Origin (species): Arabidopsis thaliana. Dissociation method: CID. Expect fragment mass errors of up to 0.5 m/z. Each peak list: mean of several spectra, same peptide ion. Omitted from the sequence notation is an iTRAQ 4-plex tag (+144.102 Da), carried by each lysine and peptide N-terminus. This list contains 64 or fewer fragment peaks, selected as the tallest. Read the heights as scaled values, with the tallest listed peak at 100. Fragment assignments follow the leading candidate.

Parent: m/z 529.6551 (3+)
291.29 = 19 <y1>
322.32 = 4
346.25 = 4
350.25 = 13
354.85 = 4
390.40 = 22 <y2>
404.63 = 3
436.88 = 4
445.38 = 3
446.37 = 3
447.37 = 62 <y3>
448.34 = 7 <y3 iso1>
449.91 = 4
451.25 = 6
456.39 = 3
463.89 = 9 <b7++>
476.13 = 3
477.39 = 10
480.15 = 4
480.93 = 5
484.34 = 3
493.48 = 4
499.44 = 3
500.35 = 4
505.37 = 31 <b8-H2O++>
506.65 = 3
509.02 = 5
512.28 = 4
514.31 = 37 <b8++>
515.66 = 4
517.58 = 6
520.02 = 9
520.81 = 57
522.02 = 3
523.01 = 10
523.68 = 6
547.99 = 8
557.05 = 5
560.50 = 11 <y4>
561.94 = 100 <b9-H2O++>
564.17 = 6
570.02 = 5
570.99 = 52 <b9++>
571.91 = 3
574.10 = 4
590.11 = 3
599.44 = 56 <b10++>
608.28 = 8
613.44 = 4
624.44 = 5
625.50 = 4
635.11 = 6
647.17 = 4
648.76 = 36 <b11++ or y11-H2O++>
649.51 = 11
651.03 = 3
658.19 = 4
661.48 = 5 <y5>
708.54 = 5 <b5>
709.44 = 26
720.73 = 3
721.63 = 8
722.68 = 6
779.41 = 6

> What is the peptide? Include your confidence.
EHALLAFTLGVK
Confidence: almost certain, 99%

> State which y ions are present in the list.
y1, y2, y3, y4 and y5.

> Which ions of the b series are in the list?
b5, b7, b8, b9 and b10.